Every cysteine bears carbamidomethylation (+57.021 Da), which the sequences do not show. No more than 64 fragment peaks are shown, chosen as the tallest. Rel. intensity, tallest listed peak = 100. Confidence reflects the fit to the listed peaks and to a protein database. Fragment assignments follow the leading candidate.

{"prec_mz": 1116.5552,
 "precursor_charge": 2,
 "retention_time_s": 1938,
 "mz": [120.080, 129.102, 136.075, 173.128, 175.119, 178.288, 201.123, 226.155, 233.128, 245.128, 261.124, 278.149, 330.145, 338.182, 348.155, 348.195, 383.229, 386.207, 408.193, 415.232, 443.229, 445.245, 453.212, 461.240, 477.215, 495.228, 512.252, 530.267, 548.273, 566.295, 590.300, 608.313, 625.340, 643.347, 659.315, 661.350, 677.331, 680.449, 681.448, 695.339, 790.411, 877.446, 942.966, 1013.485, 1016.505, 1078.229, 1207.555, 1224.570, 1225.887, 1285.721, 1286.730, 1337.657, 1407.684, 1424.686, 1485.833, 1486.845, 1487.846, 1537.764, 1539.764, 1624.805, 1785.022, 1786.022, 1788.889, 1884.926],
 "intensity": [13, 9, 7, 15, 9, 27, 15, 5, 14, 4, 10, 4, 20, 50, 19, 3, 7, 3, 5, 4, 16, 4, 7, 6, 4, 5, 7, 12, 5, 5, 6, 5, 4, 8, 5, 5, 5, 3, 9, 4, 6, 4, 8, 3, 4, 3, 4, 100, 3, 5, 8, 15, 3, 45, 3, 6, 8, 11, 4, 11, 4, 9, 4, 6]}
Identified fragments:
mz,ion
175.119,y1+
338.182,y2+
453.212,y3+
566.295,y4+
1013.485,y8+
1224.570,y10+
1337.657,y11+
1424.686,y12+
1537.764,y13+
1624.805,y14+
1884.926,y16+
942.966,y16++
1016.505,y17++
201.123,b2+
348.195,b3+
445.245,b4+
608.313,b5+
695.339,b6+
1207.555,y10-NH3+
590.300,b5-H2O+
677.331,b6-H2O+
790.411,b7-H2O+
877.446,b8-H2O+
173.128,a2+
233.128,int PY-CO
245.128,int FP
261.124,int PY
330.145,int PYS-H2O
348.155,int PYS
408.193,int FPY
461.240,int PYSI
495.228,int FPYS
548.273,int PYSIS
120.080,Imm-F
136.075,Imm-Y
Peptide matches:
  SIFPYSISLPNSCSILDYR | 0.99
Formula: C101H154N24O31S | Calculated mass: 2231.0933 Da | Matched intensity: 70% | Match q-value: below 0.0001 | Neutral mass: 2231.096 Da

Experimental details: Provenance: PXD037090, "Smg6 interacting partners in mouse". Taxon: Mus musculus. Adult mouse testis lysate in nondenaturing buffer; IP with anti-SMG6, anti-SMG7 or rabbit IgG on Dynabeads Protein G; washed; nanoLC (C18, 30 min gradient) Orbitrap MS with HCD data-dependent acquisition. Recorded for this sample: material: chromatoid body from testis; genotype: Smg6 germ-cell conditional knockout (Ngn3-Cre); extract: DDX4 immunoprecipitation (chromatoid body isolation). Enzymatic digestion was performed using trypsin. Fragmentation: HCD; instrument: LTQ Orbitrap Elite.